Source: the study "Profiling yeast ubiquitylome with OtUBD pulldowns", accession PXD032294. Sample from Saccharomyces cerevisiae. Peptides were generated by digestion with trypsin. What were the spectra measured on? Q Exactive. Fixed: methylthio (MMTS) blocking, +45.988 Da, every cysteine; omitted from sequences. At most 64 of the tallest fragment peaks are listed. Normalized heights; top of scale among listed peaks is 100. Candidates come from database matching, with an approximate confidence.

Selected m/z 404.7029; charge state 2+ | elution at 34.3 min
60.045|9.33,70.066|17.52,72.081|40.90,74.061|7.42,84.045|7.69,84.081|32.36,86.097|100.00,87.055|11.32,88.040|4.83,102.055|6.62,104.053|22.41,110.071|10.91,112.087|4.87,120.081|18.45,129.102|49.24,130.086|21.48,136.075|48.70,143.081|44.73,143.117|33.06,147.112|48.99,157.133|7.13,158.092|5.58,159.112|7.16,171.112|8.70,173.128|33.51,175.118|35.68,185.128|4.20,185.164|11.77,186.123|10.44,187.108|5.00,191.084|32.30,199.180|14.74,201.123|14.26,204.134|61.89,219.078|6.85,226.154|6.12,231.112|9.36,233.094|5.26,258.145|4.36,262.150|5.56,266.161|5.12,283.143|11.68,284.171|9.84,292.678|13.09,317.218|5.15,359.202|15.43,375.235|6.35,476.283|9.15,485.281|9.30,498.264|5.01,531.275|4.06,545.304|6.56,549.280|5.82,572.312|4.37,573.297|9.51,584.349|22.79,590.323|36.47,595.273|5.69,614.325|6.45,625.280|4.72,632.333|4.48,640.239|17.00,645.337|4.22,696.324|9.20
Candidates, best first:
1) SMNTLSR, 99%
Modifications: none | Theoretical neutral mass: 807.3909 Da | Error: +0.4 ppm | Backbone bonds with an ion: 5 of 6 | Source protein: AP-1 accessory protein LAA1 (LAA1, P39526) | Location: 381-387 | Species: Saccharomyces cerevisiae | Neutral mass: 807.391 Da | Residues whose order the peaks leave open: S1-M2
Ion assignments: 60.045 a1 | 74.061 imm(T) | 86.097 imm(L/I) | 87.055 imm(N) | 104.053 imm(M) | 112.087 imm(R-NH3) | 158.092 y1-NH3 | 175.118 y1 | 191.084 a2 | 219.078 b2 | 262.150 y2 | 375.235 y3 | 476.283 y4 | 572.312 y5-H2O | 573.297 y5-NH3 | 590.323 y5